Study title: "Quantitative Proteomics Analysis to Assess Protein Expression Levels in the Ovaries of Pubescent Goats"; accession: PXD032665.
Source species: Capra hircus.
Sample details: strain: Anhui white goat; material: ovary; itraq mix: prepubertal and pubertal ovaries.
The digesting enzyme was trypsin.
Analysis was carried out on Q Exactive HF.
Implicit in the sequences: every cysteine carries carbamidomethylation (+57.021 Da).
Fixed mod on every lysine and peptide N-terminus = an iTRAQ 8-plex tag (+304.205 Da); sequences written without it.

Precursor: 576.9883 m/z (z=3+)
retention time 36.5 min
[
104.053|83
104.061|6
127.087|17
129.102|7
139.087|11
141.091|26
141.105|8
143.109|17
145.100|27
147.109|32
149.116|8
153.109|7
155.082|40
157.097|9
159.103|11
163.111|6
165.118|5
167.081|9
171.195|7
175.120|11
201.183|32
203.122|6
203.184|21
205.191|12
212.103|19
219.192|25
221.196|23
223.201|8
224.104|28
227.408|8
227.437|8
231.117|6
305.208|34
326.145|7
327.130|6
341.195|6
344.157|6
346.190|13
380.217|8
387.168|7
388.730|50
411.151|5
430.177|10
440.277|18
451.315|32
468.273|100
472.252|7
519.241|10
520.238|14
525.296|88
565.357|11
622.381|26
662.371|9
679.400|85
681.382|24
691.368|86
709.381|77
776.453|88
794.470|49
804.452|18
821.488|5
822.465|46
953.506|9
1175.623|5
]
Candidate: YGPSLMPGGNK
Posterior probability: 99%
Formula: C63[13C]14H125N19[15N]2O21S
Calculated mass: 1727.9490 Da
Intensity explained: 66%
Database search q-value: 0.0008
Observed mass: 1727.943 Da
Stretches of unproven order: P3-S4
Peak identities:
451.315,y1
565.357,y2
622.381,y3
679.400,y4
776.453,y5
388.730,y5^2
468.273,b1
525.296,b2
709.381,b4
822.465,b5
953.506,b6
662.371,y4-NH3
380.217,y5-NH3^2
691.368,b4-H2O
804.452,b5-H2O
440.277,a1
681.382,a4
794.470,a5
127.087,internal GP-CO
155.082,internal GP
212.103,internal PGG
326.145,internal PGGN
104.053,imm M